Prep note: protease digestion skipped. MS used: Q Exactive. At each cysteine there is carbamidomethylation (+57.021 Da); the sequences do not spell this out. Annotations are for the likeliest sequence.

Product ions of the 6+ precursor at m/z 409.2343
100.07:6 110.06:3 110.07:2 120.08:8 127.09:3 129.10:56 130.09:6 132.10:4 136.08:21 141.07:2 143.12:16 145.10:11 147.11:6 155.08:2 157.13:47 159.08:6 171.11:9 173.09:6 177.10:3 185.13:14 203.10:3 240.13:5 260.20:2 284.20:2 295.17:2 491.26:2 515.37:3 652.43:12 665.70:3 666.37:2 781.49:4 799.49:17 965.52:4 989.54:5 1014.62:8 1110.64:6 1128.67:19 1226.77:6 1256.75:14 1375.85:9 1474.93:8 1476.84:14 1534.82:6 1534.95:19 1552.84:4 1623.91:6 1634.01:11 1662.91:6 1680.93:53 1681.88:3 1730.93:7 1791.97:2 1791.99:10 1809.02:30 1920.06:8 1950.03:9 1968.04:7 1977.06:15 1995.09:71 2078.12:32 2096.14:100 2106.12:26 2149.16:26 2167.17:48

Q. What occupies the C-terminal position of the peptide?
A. Lysine, i.e. K.

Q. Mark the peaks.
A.
* 147.11 = y1
* 260.20 = y2
* 515.37 = y4
* 652.43 = y5
* 799.49 = y6
* 1014.62 = y8
* 1256.75 = y10
* 1476.84 = y12
* 1623.91 = y13
* 1680.93 = y14
* 1809.02 = y15
* 1995.09 = y17
* 665.70 = y17^3
* 2096.14 = y18
* 2167.17 = y19
* 171.11 = b2
* 284.20 = b3
* 129.10 = y1-H2O
* 130.09 = y1-NH3
* 1110.64 = y9-H2O
* 1662.91 = y14-H2O
* 1791.99 = y15-NH3
* 1920.06 = y16-H2O
* 989.54 = y17-NH3^2
* 2078.12 = y18-H2O
* 2149.16 = y19-H2O
* 143.12 = a2
* 141.07 = internal TG-H2O
* 145.10 = internal AT-CO
* 155.08 = internal AT-H2O
* 157.13 = internal AL-CO
* 159.08 = internal TG
* 173.09 = internal AT
* 185.13 = internal AL
* 110.07 = imm. H
* 120.08 = imm. F
* 136.08 = imm. Y

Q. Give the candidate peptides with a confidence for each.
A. VALATGEKGFGYKNSKFHRVIK [firm]

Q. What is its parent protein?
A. Peptidyl-prolyl cis-trans isomerase B (Ppib, P24369), residues 77 to 98.

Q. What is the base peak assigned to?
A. m/z 2096.14, ion y18, the last 18 residues (TGEKGFGYKNSKFHRVIK), charge 1+.

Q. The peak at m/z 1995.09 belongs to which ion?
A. m/z 1995.09 is y17: the last 17 residues (GEKGFGYKNSKFHRVIK), charge 1+.

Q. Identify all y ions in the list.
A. y1, y2, y4, y5, y6, y8, y10, y12, y13, y14, y15, y17, y18 and y19.